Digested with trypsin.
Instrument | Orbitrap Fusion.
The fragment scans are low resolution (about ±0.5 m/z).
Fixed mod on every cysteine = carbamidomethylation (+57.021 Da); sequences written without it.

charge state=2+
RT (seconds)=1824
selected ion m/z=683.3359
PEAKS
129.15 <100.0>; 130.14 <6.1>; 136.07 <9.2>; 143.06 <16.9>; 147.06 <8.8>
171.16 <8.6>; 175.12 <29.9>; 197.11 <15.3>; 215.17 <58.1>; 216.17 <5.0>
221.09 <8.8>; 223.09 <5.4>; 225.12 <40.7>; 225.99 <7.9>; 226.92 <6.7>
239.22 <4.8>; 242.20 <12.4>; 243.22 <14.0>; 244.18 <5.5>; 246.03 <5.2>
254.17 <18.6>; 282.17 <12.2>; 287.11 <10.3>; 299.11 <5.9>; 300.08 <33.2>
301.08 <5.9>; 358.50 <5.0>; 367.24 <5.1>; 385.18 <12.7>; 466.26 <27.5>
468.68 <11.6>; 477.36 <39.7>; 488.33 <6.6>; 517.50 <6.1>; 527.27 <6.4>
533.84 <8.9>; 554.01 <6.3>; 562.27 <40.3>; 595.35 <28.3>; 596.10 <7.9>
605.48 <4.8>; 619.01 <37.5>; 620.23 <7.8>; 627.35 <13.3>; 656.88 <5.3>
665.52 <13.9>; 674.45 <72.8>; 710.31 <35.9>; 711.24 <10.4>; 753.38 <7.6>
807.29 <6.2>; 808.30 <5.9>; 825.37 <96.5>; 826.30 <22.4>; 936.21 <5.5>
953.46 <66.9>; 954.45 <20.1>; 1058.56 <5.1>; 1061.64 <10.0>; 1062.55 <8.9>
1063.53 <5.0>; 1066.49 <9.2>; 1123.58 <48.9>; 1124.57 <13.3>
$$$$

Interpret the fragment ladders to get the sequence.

The precursor ion (m/z 683.3359, charge 2+) has a neutral mass of 1364.657 Da.

Start at 19.018 (water plus a proton) and follow the y series from the C-terminus:
y1 175.12: +156.10 = R
y3 466.26: +291.14 = tentatively C(+57.02) + M, or K/Q + Y, order unknown
y4 595.35: +129.09 = E
y5 710.31: +114.96 = D
y6 825.37: +115.06 = D
y7 953.46: +128.09 = K/Q
y8 1066.49: +113.03 = L/I
y9 1123.58: +57.09 = G
Whole peptide (MH+) minus the last y ion: 242.08 = tentatively E + L/I, or K/Q + N, order unknown

In the b series, reading runs from the N-terminus and begins at a proton (1.007):
b2 243.22: +242.21 = tentatively E + L/I, or K/Q + N, order unknown
b3 300.08: +56.86 = G
b(n) 1063.53: +763.45 = an unresolved gap
Gap between the last b ion and the whole peptide (MH+, less water): 284.12 = tentatively F + H, or H + M(+15.99), or K/Q + R, order unknown

From b 1063.53, y 466.26 and the neutral mass: 163.12 = Y
From b 1063.53, y 175.12 and the neutral mass: 128.02 = K/Q

From these steps alone: [gap 242.21]GL(K/Q)DDEY(K/Q)R. I and L are not distinguished.

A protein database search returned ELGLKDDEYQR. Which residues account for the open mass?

EL accounts for the 242.21 gap (calc. 242.127).
The peptide's calculated mass is 1364.657 Da.

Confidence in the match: high
Explained peaks: {"y6": 825.37, "parent-H2O^2+": 674.45, "y7": 953.46, "a2": 215.17, "y9": 1123.58, "b2-H2O": 225.12, "y9^2+": 562.27, "y7^2+": 477.36, "y10^2+": 619.01, "y5": 710.31, "b3": 300.08, "y1": 175.12, "y4": 595.35, "y3": 466.26, "y6 M+1": 826.30, "y7 M+1": 954.45, "b2": 243.22, "y9 M+1": 1124.57, "a4": 385.18, "b3-H2O": 282.17, "y5 M+1": 711.24, "y8": 1066.49, "imm. Y": 136.07, "y8^2+": 533.84, "b7-H2O": 753.38, "y6-H2O": 807.29, "b9": 1063.53}